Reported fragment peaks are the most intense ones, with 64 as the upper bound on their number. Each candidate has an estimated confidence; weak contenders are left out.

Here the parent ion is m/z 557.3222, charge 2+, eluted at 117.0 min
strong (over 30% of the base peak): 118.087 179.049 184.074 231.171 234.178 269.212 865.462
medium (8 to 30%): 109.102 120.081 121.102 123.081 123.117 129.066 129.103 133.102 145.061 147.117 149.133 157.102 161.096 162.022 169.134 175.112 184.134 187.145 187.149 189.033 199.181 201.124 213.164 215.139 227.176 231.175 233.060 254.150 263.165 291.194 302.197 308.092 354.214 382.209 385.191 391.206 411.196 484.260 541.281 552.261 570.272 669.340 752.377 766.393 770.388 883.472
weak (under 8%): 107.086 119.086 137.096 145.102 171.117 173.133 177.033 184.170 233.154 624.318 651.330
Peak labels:
y1: 118.087
y2: 231.171
b2: 129.066
b5: 382.209
b7: 570.272
b8: 669.340
b9: 770.388
b10: 883.472
b7-H2O: 552.261
b8-H2O: 651.330
b9-H2O: 752.377
b10-H2O: 865.462
a5: 354.214
int GPV: 254.150
int PVGM: 385.191
int PVGMV: 484.260
Putative peptide: GAGPVGMVTLLV
Conf.: almost certain
Calculated mass: 1112.6264 Da; Mass error: +3.1 ppm; Bond coverage: 7 of 11; Protein match: Sorbitol dehydrogenase (Sord, Q64442); Organism: Mus musculus

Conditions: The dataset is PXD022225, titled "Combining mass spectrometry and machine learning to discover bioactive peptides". The analysed material came from Mus musculus. Sample details: material: liver; strain: C57BL/KS; genotype: Lepr db/+; health: lean control; time: age 15 weeks. Keep in mind that nobody digested this sample with a protease before measuring it. Fragmented using HCD.